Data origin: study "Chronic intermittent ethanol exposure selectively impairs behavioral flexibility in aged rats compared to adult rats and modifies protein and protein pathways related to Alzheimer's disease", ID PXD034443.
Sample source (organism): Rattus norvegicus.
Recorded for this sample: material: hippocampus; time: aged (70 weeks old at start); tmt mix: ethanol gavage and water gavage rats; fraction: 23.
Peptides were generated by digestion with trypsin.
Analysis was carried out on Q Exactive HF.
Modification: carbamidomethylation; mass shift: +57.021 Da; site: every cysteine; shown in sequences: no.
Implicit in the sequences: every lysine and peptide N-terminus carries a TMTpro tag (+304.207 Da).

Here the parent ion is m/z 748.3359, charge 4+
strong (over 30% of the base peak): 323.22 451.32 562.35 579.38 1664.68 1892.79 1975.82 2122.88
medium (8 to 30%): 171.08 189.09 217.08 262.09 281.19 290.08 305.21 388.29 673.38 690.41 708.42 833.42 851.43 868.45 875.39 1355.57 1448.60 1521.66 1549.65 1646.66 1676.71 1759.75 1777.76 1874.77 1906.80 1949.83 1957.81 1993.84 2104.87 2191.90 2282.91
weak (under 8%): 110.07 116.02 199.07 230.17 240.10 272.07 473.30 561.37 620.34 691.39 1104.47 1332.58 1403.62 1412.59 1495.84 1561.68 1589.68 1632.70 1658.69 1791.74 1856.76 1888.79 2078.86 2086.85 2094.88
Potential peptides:
1. TDSGEASNCEGHDLDTECEQK	99%
Modifications: only the fixed ones
Chemical formula: C106[13C]14H190N30[15N]4O50S2
Mass error: -0.6 ppm
Explained intensity: 71%
Bond coverage: 11 of 20
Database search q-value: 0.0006
Measured neutral mass: 2989.314 Da
Order not shown by the fragments: T1-E10
Fragment annotation: 110.07 [imm. H]; 189.09 [DT-CO internal]; 199.07 [DT-H2O internal]; 217.08 [DT internal]; 262.09 [CE-CO internal]; 272.07 [CE-H2O internal]; 290.08 [CE internal]; 305.21 [cleaved tag]; 451.32 [y1]; 561.37 [y2-H2O]; 562.35 [y2-NH3]; 579.38 [y2]; 690.41 [y3-H2O]; 691.39 [y3-NH3]; 708.42 [y3]; 851.43 [y4-NH3]; 868.45 [y4]; 1355.57 [b10]; 1412.59 [b11]; 1521.66 [a12]; 1549.65 [b12]; 1646.66 [b13-H2O]; 1664.68 [b13]; 1759.75 [b14-H2O]; 1777.76 [b14]; 1874.77 [b15-H2O]; 1892.79 [b15]; 1975.82 [b16-H2O]; 1993.84 [b16]; 2094.88 [a17]; 2104.87 [b17-H2O]; 2122.88 [b17]; 2282.91 [b18]